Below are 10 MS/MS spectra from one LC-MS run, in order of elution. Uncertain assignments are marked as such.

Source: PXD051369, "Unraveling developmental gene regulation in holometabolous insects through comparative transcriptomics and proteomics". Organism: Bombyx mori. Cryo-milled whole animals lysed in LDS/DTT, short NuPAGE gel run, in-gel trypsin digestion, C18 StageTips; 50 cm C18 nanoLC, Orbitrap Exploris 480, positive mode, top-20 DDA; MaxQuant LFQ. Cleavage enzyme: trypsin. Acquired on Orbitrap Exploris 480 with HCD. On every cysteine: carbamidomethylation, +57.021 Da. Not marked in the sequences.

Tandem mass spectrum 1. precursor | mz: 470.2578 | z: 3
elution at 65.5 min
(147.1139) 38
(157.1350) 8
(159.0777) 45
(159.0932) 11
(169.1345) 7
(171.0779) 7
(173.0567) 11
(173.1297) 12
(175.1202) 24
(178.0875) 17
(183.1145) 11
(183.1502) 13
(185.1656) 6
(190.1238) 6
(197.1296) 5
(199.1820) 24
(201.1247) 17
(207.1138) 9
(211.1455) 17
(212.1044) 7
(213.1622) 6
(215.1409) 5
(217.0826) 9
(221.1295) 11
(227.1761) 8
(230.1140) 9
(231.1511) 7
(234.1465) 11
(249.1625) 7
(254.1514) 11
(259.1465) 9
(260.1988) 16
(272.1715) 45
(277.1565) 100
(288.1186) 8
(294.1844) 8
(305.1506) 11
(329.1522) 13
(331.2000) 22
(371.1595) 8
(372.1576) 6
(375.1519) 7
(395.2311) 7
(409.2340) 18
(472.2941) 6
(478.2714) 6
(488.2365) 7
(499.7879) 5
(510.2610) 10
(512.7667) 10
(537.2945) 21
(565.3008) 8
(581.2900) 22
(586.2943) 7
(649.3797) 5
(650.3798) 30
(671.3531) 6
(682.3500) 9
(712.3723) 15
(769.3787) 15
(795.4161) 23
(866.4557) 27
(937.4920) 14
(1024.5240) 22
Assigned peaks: no assignments
Ranking: none found

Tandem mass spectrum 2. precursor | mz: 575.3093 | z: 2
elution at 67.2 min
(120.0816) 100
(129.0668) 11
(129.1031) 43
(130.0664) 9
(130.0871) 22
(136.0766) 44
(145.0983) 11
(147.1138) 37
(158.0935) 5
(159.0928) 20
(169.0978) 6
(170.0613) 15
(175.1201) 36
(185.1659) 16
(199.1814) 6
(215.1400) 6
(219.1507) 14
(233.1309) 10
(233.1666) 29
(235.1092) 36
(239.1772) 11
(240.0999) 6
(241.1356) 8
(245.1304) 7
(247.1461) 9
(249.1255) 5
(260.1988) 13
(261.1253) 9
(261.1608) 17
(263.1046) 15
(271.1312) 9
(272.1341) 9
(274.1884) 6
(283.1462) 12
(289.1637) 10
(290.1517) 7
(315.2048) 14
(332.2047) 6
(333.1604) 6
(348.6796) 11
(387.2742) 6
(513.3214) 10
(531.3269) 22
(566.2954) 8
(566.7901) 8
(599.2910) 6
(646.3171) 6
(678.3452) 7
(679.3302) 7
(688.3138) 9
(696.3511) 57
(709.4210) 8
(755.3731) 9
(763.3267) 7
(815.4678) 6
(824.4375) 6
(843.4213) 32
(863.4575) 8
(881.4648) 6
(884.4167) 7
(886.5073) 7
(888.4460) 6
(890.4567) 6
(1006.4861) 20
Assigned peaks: no assignments
Ranking: no confident match

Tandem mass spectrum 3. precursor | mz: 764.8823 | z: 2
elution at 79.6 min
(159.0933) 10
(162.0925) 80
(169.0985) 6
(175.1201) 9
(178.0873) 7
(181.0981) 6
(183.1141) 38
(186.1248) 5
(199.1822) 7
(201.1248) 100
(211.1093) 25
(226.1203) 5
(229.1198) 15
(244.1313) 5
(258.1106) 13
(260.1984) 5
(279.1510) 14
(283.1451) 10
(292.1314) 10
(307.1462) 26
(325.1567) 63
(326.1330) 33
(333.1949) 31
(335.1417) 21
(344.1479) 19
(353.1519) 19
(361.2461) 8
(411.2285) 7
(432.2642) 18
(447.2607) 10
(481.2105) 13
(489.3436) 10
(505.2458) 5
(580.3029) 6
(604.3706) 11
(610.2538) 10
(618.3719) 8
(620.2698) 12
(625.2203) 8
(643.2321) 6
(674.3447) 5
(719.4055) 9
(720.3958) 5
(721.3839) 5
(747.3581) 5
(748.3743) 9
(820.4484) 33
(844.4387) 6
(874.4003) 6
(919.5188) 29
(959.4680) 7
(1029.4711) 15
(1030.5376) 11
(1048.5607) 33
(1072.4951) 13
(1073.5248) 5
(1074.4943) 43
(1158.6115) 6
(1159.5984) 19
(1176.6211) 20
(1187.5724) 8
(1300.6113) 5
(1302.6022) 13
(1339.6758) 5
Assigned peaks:
y2 260.1984
y3 361.2461
y4 489.3436
y5 604.3706
y6 719.4055
y7 820.4484
y8 919.5188
y9 1048.5607
y10 1176.6211
y11 1339.6758
b2 353.1519
b3 481.2105
b4 610.2538
y9-H2O 1030.5376
y10-H2O 1158.6115
y10-NH3 1159.5984
y10-NH3^2 580.3029
b2-H2O 335.1417
a1 162.0925
a2 325.1567
Ranking: {"(+42.01)-FYQEVTDDKTLK": "80%", "anything else": "20%"}

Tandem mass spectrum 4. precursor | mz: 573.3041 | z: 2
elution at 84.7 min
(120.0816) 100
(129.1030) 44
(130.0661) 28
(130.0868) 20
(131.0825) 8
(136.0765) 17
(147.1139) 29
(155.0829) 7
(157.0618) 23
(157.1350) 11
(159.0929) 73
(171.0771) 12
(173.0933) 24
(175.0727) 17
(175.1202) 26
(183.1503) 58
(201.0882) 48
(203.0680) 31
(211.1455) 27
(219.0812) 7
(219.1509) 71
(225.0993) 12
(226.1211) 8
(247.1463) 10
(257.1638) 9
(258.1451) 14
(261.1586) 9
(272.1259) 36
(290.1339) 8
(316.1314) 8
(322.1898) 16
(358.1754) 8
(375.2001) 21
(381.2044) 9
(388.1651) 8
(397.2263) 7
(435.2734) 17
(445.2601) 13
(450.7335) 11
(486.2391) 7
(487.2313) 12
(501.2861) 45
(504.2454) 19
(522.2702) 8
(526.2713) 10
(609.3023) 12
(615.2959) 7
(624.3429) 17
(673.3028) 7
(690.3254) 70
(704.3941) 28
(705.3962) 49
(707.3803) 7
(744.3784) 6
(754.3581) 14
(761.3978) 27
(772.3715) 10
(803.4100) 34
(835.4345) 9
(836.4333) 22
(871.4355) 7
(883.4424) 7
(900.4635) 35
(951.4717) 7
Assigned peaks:
y1 147.1139
y5 624.3429
y6 761.3978
y6^2 381.2044
b2 201.0882
b3 272.1259
b5 522.2702
b6 609.3023
b7 772.3715
b8 871.4355
y1-H2O 129.1030
y1-NH3 130.0868
y2-H2O 257.1638
y2-NH3 258.1451
y6-NH3 744.3784
b7-H2O 754.3581
a2 173.0933
internal AIH 322.1898
internal HSY 388.1651
internal HSYV 487.2313
immonium Y 136.0765
Ranking: {"AEAIHSYVQK": "99%"}

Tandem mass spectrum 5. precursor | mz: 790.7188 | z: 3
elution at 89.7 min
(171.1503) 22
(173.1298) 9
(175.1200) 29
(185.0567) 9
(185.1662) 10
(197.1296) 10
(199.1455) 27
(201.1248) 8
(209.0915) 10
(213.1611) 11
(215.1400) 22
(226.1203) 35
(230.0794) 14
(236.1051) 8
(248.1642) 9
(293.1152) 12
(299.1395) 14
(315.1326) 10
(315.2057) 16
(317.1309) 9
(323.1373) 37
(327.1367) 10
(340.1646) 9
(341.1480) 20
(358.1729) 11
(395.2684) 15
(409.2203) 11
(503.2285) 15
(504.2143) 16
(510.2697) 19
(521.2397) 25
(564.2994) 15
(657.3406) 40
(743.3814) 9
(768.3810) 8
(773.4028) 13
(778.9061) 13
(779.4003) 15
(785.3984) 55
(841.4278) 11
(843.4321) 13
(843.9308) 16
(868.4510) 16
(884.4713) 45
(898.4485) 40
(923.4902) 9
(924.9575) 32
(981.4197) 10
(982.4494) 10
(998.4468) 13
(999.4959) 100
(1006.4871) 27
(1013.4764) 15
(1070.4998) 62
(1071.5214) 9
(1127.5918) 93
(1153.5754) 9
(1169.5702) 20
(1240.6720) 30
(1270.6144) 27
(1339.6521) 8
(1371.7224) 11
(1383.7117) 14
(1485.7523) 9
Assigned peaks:
y1 175.1200
y3 409.2203
y4 510.2697
y5 657.3406
y6 785.3984
y7 884.4713
y8 999.4959
y9 1127.5918
y9^2 564.2994
y10 1240.6720
y11 1371.7224
y12 1485.7523
y12^2 743.3814
y13^2 778.9061
y14^2 843.4321
y15^2 924.9575
y16^2 1006.4871
b2 230.0794
b3 358.1729
b4 521.2397
y6-NH3 768.3810
b3-H2O 340.1646
b3-NH3 341.1480
b4-H2O 503.2285
b4-NH3 504.2143
internal YE 293.1152
internal YY-CO 299.1395
internal EAN 315.1326
internal ANM 317.1309
internal YY 327.1367
y14^2 13C 843.9308
Ranking: {"DNKYYEANMIKDVQFTYAR isolated at M+1": "99%"}

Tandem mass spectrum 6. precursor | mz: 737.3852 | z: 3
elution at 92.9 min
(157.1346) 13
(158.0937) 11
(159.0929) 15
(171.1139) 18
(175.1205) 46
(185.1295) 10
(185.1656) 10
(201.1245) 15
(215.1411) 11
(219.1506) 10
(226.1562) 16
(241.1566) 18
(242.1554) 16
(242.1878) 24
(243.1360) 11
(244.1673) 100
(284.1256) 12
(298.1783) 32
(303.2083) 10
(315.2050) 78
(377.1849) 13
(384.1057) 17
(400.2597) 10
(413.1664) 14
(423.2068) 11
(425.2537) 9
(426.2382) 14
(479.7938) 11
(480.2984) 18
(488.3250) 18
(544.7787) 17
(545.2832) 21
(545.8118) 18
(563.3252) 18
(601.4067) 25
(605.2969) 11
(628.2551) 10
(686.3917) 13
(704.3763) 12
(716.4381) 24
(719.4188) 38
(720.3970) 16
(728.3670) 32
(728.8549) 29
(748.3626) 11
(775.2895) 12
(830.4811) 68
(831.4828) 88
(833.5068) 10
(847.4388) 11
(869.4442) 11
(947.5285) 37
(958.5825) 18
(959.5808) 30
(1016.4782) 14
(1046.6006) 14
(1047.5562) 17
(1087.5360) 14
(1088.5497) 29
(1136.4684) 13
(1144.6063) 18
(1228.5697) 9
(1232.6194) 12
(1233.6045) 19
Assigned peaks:
y2 244.1673
y4 400.2597
y5 563.3252
y7 719.4188
y9 947.5285
y10 1046.6006
b2 242.1878
b8 869.4442
b9 1016.4782
y2-H2O 226.1562
Ranking: {"IKPGEESQM(+15.99)FVDIGVYGVPK isolated at M+1": "85%", "anything else": "15%"}

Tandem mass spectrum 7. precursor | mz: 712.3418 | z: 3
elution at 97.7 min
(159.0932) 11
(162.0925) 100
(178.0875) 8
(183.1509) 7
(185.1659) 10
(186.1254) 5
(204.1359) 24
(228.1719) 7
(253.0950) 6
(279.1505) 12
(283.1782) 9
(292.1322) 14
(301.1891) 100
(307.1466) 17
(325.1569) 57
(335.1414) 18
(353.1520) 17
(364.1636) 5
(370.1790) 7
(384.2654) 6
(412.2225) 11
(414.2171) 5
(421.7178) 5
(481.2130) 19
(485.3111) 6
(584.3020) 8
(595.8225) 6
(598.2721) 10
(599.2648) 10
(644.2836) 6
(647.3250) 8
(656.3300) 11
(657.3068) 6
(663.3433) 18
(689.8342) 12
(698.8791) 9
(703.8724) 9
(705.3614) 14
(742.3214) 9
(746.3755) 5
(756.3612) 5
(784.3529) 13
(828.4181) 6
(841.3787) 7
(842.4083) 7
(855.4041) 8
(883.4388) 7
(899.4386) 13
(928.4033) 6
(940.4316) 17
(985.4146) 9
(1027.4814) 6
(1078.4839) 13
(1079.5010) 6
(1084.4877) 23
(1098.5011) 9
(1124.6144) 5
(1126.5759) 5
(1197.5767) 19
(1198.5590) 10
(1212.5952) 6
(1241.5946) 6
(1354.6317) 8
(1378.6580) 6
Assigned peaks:
y2 204.1359
y3 301.1891
y7 705.3614
y8^2 421.7178
y9 899.4386
y11 1126.5759
y12 1241.5946
y13 1378.6580
y13^2 689.8342
y14^2 746.3755
b2 353.1520
b3 481.2130
b4 644.2836
y2-H2O 186.1254
y3-H2O 283.1782
y4-H2O 412.2225
b2-H2O 335.1414
a1 162.0925
a2 325.1569
internal HD 253.0950
internal YQ 292.1322
internal YIH 414.2171
Ranking: {"(+42.01)-FYQYIHDQVGHGAFEPGK": "85%", "anything else": "15%"}

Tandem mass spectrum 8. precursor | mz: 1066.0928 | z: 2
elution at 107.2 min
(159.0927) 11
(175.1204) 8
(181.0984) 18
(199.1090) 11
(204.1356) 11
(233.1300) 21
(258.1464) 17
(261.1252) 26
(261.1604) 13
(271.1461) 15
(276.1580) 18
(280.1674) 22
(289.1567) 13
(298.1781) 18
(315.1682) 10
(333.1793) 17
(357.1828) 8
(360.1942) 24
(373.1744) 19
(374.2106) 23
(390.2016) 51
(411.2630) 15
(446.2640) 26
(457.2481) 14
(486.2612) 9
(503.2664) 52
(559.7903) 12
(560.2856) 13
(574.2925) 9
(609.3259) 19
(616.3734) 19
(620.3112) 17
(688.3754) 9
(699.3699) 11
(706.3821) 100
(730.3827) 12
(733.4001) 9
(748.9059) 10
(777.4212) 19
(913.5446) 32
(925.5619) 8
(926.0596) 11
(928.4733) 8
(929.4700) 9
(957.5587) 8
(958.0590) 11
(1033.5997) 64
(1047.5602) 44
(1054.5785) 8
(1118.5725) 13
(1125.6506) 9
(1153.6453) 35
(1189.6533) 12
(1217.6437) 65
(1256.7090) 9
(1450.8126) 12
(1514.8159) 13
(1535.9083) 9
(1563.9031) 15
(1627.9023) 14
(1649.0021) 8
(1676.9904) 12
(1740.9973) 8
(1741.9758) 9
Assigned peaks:
y2 276.1580
y3 390.2016
y5 616.3734
y8 913.5446
y17^2 957.5587
b9^2 486.2612
b10 1118.5725
b10^2 559.7903
b11 1217.6437
b11^2 609.3259
b14 1514.8159
b15 1627.9023
b16 1740.9973
y2-H2O 258.1464
y3-NH3 373.1744
y17-CH4SO^2 925.5619
b10-CH4SO 1054.5785
b11-CH4SO 1153.6453
b13-H2O^2 699.3699
b14-CH4SO 1450.8126
b14-H2O^2 748.9059
b15-CH4SO 1563.9031
b16-CH4SO 1676.9904
a11 1189.6533
p-CH4SO^2 1033.5997
internal VPT-H2O 280.1674
internal VPT 298.1781
internal INE 357.1828
internal PTVI 411.2630
y17-CH4SO^2 13C 926.0596
y17^2 13C 958.0590
Ranking: {"TDAVM(+15.99)RPLAFVPTVIINEK isolated at M+1": "85%", "anything else": "15%"}

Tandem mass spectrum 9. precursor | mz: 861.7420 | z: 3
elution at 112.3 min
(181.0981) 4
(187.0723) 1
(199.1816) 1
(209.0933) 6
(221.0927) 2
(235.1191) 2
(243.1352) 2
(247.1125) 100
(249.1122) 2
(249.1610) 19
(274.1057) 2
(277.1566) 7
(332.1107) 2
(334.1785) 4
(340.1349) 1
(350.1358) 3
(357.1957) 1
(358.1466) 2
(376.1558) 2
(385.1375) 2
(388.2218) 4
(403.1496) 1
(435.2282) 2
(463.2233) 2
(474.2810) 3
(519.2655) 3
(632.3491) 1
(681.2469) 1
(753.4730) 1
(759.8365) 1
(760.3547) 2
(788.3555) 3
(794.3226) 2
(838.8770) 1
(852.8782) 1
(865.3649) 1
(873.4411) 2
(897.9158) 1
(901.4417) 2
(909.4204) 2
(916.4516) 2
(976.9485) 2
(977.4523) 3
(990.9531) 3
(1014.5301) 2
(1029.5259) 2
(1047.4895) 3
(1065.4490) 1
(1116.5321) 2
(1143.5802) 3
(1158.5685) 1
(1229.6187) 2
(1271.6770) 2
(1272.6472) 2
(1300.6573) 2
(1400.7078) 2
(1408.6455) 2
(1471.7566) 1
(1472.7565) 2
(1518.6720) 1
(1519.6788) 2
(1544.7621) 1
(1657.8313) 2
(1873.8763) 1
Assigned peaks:
y2 247.1125
y3 376.1558
b2 277.1566
b3 334.1785
b4 463.2233
b7 794.3226
b8 865.3649
b10 1065.4490
b16^2 897.9158
b17^2 990.9531
b18^2 1047.4895
y3-H2O 358.1466
a2 249.1610
a4 435.2282
internal GE 187.0723
internal YG 221.0927
internal PH 235.1191
internal IE 243.1352
internal GES 274.1057
internal SED 332.1107
internal YGE 350.1358
internal GWL 357.1957
internal GESE 403.1496
internal PHYFGW 788.3555
Ranking: {"IYGESEDAAEKPHYFGWLIEPM isolated at M+1": "99%"}

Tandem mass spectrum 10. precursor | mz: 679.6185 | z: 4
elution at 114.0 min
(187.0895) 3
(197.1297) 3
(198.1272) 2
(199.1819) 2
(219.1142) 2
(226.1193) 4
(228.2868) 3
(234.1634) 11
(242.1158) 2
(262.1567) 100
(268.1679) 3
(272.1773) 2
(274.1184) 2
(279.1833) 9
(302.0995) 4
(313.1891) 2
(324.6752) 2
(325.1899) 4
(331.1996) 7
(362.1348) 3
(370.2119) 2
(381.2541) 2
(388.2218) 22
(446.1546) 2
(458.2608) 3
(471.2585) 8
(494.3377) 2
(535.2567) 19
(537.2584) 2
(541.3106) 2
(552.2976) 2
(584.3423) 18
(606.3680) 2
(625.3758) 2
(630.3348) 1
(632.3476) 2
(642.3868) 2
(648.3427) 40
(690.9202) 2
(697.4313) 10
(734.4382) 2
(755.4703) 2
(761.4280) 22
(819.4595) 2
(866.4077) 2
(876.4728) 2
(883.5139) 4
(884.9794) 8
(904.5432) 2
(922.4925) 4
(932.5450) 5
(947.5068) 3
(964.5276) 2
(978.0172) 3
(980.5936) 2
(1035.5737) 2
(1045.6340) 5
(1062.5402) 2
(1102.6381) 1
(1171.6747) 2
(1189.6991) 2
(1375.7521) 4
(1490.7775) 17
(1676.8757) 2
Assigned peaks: no assignments
Ranking: unidentified